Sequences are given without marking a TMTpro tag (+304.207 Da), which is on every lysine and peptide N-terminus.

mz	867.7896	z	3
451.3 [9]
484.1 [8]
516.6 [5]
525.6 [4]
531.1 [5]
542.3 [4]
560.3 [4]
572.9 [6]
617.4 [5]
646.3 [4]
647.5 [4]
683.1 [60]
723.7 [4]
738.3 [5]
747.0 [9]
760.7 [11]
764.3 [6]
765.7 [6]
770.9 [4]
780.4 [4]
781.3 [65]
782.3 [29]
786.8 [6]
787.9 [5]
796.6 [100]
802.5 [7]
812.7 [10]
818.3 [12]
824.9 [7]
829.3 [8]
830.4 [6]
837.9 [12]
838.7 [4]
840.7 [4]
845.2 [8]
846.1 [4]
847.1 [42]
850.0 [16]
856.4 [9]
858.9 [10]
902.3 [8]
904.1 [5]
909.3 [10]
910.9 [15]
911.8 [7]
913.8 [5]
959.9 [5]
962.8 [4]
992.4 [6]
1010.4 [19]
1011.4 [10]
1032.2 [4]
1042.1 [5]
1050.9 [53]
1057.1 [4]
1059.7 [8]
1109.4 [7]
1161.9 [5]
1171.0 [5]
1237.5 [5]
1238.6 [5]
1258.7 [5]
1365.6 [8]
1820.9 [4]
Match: LLDFGSLSNLQVTQPTVGM(+15.99)NF [99%]
Mods: oxidation on M19; Calculated monoisotopic mass: 2600.3481 Da; Mass error: -0.4 ppm; Source protein: Small ribosomal subunit protein eS17 (Rps17, P63276); Protein's organism: Mus musculus; Measured neutral mass: 2600.347 Da; Termini: one end was not made by the enzyme
Annotation: 796.6 is b12²⁺, 781.3 is y7, 683.1 is b10²⁺, 847.1 is b13²⁺, 782.3 is y7 13C, 1010.4 is y9, 910.9 is b14²⁺, 837.9 is b13-H2O²⁺, 909.3 is y8, 1011.4 is y9 13C, 747.0 is b11²⁺, 1059.7 is b17²⁺, 484.1 is y4, 1109.4 is y10, 992.4 is y9-H2O, 764.3 is y7-NH3, 1237.5 is y11, 646.3 is b3, 1820.9 is b14

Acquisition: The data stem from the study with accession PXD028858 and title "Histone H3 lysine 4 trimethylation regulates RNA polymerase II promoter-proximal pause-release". Species of origin: Mus musculus. The study asks how acute loss of H3K4me3, induced by auxin-triggered degradation of the SET1/COMPASS subunit DPY30 in mouse embryonic stem cells, affects RNA polymerase II transcription. In this dataset the RNA polymerase II interactome is compared between DMSO-treated (0 h) and auxin-treated (8 h) DPY30-mAID cells, using RNA polymerase II and IgG immunoprecipitations quantified together by TMTpro multiplexing. Cell lysates immunoprecipitated with anti-RNAPII (8WG16) or IgG, on-bead trypsin/LysC digestion, TMTpro labelling, pooled, high-pH reversed-phase fractionation into 4 fractions plus unfractionated; nanoAcquity LC on Orbitrap Fusion Lumos. Digestion of the proteins employed trypsin. The fragmentation method was CID, and the measurements were made on Orbitrap Fusion Lumos. Expect fragment mass errors of up to 0.5 m/z.